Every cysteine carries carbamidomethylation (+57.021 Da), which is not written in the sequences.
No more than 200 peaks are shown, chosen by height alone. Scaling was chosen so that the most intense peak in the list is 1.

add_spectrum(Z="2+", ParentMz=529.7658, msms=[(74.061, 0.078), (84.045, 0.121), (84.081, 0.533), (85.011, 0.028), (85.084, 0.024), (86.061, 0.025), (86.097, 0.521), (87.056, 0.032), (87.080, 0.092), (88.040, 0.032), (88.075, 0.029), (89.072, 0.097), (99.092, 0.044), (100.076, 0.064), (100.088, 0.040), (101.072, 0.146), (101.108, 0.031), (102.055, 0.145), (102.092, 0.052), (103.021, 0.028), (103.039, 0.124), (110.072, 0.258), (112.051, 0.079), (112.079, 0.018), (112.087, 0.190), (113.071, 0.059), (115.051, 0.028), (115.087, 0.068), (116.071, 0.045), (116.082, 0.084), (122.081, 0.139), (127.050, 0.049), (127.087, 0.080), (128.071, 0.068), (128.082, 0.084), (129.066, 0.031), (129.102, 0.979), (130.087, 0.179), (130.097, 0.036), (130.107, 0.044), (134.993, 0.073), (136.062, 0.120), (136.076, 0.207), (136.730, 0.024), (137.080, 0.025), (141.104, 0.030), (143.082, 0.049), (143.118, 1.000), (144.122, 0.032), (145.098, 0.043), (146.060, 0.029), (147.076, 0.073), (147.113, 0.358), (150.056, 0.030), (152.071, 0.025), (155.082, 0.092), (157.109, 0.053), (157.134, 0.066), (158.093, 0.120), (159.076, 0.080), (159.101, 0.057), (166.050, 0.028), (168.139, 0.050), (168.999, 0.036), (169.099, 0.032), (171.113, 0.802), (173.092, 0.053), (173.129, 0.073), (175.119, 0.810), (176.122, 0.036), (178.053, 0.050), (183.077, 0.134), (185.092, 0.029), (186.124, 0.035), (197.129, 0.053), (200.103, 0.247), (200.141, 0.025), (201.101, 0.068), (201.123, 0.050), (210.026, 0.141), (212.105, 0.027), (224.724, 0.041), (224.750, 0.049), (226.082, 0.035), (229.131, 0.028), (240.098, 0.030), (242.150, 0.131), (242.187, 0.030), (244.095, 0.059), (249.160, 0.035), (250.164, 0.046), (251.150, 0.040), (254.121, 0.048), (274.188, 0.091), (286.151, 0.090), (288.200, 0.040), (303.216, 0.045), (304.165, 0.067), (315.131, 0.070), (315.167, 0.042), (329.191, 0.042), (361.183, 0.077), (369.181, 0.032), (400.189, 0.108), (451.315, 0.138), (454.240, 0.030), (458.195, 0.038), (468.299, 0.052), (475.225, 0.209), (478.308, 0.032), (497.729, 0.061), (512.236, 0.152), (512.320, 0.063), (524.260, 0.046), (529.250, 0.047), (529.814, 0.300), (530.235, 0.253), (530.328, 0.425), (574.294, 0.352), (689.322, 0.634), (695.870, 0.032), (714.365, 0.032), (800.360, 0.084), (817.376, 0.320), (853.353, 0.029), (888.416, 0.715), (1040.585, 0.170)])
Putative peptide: AVAQDVNGER
Certainty: high, 99%
Molecular formula: C42H71N15O17; Monoisotopic mass: 1057.5152 Da; Precursor error: +1.7 ppm; Share of listed intensity explained: 41%; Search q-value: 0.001; Organism: Saccharomyces cerevisiae; Observed mass: 1057.517 Da
Explained peaks: 84.045 -> Imm-E-H2O; 87.056 -> Imm-N; 88.040 -> Imm-D; 101.072 -> Imm-Q; 102.055 -> Imm-E; 112.087 -> Imm-R-NH3; 143.118 -> a2; 144.122 -> a2 iso1; 157.109 -> y1-H2O; 158.093 -> y1-NH3; 171.113 -> b2; 175.119 -> y1; 176.122 -> y1 iso1; 242.150 -> b3; 286.151 -> y2-H2O; 304.165 -> y2; 315.131 -> internal AQD; 361.183 -> y3; 400.189 -> y7-H2O 2+; 458.195 -> y4-NH3; 475.225 -> y4; 574.294 -> y5; 689.322 -> y6; 800.360 -> y7-NH3; 817.376 -> y7; 888.416 -> y8

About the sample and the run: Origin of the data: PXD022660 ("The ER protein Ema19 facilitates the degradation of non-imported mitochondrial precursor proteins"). Species in the dataset: Chlamydomonas reinhardtii and Saccharomyces cerevisiae. Recorded for this sample: material: cell lysate; medium: full medium with 2% glucose; extract: GFP-Trap co-immunoprecipitation, on-bead tryptic digest. Protein digestion was performed with trypsin. Source instrument: Q Exactive HF. The software merged each recognised isotope cluster into one peak at charge 1.